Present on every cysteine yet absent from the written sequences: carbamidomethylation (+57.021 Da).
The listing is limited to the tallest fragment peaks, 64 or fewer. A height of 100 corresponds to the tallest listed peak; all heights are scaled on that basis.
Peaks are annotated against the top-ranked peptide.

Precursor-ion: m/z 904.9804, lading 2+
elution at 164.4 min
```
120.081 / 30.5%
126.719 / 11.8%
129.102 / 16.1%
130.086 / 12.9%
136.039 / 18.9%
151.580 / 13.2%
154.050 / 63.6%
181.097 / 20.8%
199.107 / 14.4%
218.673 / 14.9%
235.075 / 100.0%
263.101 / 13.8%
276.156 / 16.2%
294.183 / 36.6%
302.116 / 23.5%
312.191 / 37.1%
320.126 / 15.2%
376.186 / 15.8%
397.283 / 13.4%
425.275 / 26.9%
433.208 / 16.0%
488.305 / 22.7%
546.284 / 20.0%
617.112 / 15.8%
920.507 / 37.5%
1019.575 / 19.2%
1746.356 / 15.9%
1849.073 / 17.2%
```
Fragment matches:
276.16  y2
488.31  y4
920.51  y8
1019.58  y9
235.08  b2
129.10  y1-H2O
130.09  y1-NH3
302.12  b3-CH4SO
294.18  int(PTL-H2O)
312.19  int(PTL)
320.13  int(GDF)
376.19  int(DFI)
425.28  int(PTLL)
433.21  int(GDFI)
120.08  imm F
Call: SM[Oxidation]MPTLLVGDFILVEK
Match confidence: 90%
Theoretical neutral mass: 1807.9464 Da | Precursor error: -0.1 ppm | Intensity explained: 63% | Species: Proteus mirabilis | Observed mass: 1807.946 Da

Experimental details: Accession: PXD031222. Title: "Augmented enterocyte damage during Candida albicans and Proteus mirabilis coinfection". Species listed for the study: Candida albicans and Proteus mirabilis HI4320. Conditions of this sample: strain: HI4320; medium: KBM cell culture medium; treatment: none (unconditioned medium); time: 5 h. The proteins had been digested by trypsin. Instrument used: Q Exactive HF.